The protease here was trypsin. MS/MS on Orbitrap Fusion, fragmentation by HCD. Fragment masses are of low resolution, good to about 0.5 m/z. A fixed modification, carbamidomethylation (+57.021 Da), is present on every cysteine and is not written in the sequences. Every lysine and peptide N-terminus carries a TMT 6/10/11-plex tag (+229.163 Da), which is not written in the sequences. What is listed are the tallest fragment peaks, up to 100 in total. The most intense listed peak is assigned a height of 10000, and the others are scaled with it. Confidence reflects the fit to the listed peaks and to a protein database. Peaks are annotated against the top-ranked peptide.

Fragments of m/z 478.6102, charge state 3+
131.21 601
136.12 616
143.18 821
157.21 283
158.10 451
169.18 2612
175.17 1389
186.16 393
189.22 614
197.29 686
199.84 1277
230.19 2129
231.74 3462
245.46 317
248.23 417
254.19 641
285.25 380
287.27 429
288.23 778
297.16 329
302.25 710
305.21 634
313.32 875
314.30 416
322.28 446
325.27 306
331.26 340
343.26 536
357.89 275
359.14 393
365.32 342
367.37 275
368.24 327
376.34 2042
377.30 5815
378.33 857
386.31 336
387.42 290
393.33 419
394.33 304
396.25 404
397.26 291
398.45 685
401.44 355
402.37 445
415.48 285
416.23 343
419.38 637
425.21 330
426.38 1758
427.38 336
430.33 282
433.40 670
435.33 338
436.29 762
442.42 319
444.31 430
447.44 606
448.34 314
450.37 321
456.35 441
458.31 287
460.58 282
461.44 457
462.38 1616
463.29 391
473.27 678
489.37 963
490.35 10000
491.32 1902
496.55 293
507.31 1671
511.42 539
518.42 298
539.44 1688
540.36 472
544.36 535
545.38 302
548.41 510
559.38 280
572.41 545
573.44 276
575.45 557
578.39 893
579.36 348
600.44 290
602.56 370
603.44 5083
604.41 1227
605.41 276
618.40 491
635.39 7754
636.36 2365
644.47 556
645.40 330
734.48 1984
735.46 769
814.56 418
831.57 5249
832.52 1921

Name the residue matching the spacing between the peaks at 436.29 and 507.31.
Gap 71.02: alanine (A), residue mass 71.04.

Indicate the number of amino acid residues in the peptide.
The peptide has 11 residues.

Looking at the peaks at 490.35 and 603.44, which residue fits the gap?
That is a gap of 113.09, so it matches leucine or isoleucine (L/I) (residue mass 113.08).

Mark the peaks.
175.17 = y1 +R, 322.28 = y2 +F, 436.29 = y3 +N, 507.31 = y4 +A, 578.39 = y5 +A, 635.39 = y6 +G, 734.48 = y7 +V, 831.57 = y8 +P, 377.30 = b1 +M[+15.9949], 490.35 = b2 +I, 603.44 = b3 +L, 489.37 = y4-H2O, 462.38 = a2, 575.45 = a3, 378.33 = b1 isotope, 491.32 = b2 isotope, 579.36 = y5 isotope, 604.41 = b3 isotope, 636.36 = y6 isotope, 735.46 = y7 isotope, 832.52 = y8 isotope

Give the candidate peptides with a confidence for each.
M[+15.9949]ILPVGAANFR - firm